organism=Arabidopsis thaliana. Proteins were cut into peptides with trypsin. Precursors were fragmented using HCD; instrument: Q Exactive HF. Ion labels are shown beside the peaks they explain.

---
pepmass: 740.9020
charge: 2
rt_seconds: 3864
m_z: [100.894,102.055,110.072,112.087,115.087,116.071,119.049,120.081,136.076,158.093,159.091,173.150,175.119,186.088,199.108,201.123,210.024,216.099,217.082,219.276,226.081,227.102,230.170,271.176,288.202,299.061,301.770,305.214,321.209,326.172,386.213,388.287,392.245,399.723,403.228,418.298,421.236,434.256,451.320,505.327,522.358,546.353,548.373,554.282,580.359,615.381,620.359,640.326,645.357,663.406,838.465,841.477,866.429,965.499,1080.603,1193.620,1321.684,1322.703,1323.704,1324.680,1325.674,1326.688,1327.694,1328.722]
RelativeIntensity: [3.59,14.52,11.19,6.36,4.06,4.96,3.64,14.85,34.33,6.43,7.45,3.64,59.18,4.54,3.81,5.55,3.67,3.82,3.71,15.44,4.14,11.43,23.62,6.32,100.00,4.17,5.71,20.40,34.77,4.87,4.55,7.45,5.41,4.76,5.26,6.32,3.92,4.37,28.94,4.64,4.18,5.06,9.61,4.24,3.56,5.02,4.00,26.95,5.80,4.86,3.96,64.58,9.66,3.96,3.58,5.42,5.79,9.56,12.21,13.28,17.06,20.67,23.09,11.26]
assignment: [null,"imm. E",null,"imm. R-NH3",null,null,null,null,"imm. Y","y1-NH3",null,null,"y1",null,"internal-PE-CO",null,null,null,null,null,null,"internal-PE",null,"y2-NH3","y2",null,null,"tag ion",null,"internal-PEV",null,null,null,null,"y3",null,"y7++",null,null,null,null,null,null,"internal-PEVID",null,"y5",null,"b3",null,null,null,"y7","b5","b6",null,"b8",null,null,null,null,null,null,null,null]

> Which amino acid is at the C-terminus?
Residue: arginine (R).

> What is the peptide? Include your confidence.
(+304.21)-GYDPEVIDIR
Confidence: 0.99
Close rivals: none found

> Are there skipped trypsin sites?
Missed sites: 0.

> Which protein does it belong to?
Pyruvate dehydrogenase E1 component subunit beta-2, chloroplastic (PDH-E1 BETA, Q9C6Z3), residues 309 to 318; it is shared, with other genes numbering 3.

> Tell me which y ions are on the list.
y1, y2, y3, y5 and y7.

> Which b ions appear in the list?
b3, b5, b6 and b8.